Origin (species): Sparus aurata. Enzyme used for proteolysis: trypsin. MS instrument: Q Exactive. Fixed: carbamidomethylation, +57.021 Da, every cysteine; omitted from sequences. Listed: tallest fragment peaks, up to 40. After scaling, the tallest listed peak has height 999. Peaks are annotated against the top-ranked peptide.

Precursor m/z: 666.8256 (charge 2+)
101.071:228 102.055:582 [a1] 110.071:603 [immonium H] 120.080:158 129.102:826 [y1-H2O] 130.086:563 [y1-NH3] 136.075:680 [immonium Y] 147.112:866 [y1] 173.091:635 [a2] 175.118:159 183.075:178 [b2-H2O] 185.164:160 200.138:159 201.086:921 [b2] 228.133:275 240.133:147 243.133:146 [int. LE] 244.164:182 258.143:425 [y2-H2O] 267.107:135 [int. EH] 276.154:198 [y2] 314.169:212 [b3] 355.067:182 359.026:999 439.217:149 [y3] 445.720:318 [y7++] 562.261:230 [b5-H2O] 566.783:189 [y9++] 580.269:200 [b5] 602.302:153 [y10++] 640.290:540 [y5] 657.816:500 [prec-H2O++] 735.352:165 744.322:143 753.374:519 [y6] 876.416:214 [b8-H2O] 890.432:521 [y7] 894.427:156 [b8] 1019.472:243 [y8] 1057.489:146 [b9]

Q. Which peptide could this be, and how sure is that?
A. EALEHLSNYEK
Certainty: 0.99
Runners-up: none found

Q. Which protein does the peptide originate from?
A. N-alpha-acetyltransferase 15, NatA auxiliary subunit (NAA15, A0A671YSV6), residues 246 to 256.

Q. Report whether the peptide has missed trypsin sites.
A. No missed sites.

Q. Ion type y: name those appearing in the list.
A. y1, y2, y3, y5, y6, y7, y8, y9 and y10.